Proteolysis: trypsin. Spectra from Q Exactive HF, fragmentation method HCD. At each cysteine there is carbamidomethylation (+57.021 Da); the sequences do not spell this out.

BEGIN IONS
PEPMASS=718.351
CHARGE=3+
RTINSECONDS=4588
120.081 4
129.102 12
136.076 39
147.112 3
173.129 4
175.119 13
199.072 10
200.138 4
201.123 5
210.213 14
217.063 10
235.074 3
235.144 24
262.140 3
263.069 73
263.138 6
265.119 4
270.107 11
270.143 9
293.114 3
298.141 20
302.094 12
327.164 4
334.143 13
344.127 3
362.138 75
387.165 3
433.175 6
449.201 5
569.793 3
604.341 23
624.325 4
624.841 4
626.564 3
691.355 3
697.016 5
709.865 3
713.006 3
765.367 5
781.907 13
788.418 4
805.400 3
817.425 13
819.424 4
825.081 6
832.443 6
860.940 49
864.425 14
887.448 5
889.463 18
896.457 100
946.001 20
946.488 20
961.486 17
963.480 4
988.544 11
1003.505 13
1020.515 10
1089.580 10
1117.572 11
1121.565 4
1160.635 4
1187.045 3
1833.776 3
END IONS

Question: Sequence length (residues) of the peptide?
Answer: 20 residues.

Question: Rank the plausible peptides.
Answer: M[+15.9949]DVASASVESAKELDSQTIR
Posterior probability: 99%

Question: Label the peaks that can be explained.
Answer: 175.119 [y1], 199.072 [b2-CH4SO], 200.138 [int. AK], 235.074 [a2], 263.069 [b2], 298.141 [b3-CH4SO], 334.143 [a3], 344.127 [b3-H2O], 362.138 [b3], 433.175 [b4], 604.341 [y5], 697.016 [prec-CH4SO+++], 781.907 [y14++], 817.425 [y15++], 860.940 [y16++], 887.448 [y17-H2O++], 896.457 [y17++], 946.001 [y18++], 961.486 [y8], 1003.505 [y19++], 1089.580 [y9], 1160.635 [y10]

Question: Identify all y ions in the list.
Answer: y1, y5, y8, y9, y10, y14, y15, y16, y17, y18 and y19.

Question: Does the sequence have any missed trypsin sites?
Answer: Cleavage did not occur after K12; the total is 1.

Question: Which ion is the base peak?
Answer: You are looking at y17++ at m/z 896.457, which corresponds to the last 17 residues (ASASVESAKELDSQTIR), charge 2+.

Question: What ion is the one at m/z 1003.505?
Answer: The peak at m/z 1003.505 is the ion y19++, which here means the last 19 residues (DVASASVESAKELDSQTIR), charge 2+.